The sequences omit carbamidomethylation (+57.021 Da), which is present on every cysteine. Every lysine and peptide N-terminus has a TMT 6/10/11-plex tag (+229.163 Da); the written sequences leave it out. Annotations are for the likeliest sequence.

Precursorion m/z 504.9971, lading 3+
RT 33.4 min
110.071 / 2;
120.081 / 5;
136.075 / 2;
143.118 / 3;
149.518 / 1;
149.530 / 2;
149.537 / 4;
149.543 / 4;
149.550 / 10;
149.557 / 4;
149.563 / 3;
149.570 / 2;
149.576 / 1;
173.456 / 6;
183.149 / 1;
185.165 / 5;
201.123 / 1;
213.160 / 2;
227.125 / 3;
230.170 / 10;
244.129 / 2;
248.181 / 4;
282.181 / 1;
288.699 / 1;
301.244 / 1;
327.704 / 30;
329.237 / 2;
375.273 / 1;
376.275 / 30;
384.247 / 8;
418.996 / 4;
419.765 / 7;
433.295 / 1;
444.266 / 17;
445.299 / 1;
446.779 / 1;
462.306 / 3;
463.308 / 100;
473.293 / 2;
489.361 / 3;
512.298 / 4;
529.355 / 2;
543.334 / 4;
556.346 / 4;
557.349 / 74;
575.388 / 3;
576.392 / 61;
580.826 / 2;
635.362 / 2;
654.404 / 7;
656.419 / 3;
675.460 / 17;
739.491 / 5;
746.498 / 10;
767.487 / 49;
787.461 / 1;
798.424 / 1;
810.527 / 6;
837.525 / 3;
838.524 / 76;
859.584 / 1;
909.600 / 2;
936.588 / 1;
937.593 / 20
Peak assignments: 376.275 y1; 463.308 y2; 576.392 y3; 288.699 y3++; 675.460 y4; 746.498 y5; 859.584 y6; 329.237 b1; 444.266 b2; 557.349 b3; 654.404 b4; 767.487 b5; 838.524 b6; 937.593 b7; 445.299 y2-H2O; 301.244 a1; 529.355 a3; 739.491 a5; 810.527 a6; 909.600 a7; 185.165 internal-VL-CO; 201.123 internal-LS; 213.160 internal-VL; 282.181 internal-PLA; 230.170 intact tag
Sequence: VDLPLAVLSK
Estimated probability: 99%
PTMs: only the fixed ones | Elemental formula: C65[13C]8H127N13[15N]2O18 | Matched intensity: 78% | From protein: dCTP pyrophosphatase 1 (DCTPP1, Q9H773) | Position in protein: 112-121 | Taxon: Homo sapiens | Observed mass: 1511.969 Da | Residues the ladder does not order: none

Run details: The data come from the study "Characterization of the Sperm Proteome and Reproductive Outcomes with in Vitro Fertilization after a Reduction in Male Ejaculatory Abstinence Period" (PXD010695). The sample is from Homo sapiens. The sample: material: sperm from semen; clinical group: normal. The digesting enzyme was trypsin. For these measurements the instrument was Orbitrap Fusion and fragmentation was done by HCD.